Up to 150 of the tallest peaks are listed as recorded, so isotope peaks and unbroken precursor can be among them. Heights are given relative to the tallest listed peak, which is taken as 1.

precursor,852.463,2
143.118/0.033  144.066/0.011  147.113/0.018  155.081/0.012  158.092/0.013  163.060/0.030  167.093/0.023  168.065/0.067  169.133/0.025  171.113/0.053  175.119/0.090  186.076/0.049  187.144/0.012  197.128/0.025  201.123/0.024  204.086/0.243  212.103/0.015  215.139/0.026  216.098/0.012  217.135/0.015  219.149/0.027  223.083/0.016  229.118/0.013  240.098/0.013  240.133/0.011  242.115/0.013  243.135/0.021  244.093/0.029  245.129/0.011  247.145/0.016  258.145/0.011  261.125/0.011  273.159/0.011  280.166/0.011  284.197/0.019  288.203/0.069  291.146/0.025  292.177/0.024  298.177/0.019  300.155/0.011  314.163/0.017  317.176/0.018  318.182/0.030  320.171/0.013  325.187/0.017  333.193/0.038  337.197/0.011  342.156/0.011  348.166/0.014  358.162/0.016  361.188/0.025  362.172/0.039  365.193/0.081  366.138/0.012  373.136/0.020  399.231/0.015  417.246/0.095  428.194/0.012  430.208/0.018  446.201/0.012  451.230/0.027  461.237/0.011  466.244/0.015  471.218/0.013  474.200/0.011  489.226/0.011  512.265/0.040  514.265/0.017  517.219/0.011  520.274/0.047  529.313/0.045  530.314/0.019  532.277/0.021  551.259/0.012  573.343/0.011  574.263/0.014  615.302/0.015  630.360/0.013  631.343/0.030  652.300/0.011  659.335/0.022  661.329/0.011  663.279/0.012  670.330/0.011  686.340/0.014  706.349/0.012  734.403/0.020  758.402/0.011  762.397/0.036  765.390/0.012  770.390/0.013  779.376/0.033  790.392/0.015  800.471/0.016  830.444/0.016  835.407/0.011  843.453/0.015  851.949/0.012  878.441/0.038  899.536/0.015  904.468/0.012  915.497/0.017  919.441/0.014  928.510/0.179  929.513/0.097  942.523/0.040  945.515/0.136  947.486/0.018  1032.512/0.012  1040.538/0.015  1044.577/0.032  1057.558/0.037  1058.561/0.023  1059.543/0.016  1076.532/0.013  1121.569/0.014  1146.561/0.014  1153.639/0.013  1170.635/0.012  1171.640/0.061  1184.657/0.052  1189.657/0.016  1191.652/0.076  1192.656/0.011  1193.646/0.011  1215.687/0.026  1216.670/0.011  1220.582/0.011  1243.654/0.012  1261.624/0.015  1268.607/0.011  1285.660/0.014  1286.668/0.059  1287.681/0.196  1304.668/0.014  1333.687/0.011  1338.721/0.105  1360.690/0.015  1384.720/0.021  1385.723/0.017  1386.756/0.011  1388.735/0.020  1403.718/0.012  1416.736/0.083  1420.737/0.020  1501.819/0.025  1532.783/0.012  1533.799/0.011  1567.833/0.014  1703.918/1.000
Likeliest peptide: AVIVDLEPTVIDEIR + a sodium ion in place of a proton (+21.982 Da) (site open)
Confidence in the match: probable, 90%
From protein: Tubulin alpha chain (g.28704, A0A1B6G5S4)
Location: 67-81
Measured neutral mass: 1702.911 Da
Ion assignments: y1 (175.12), y2 (288.20), y3 (417.25), y4 (532.28), y8 (942.52), y10 (1184.66), y11^2+ (661.33), y12 (1420.74), b2 (171.11), b3 (284.20), b5 (520.27), b7 (762.40), b12 (1287.68), b13 (1416.74), y1-NH3 (158.09), y3-H2O (399.23), y4-H2O (514.27), y12-NH3 (1403.72), y13-H2O^2+ (758.40), a2 (143.12), a7 (734.40), a13 (1388.74), precursor-H2O^2+ (843.45), precursor (1703.92), int. PTV-H2O (280.17), int. PTV (298.18), int. IDE (358.16)

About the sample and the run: The protease used was trypsin. Acquisition was done on Orbitrap Fusion Lumos.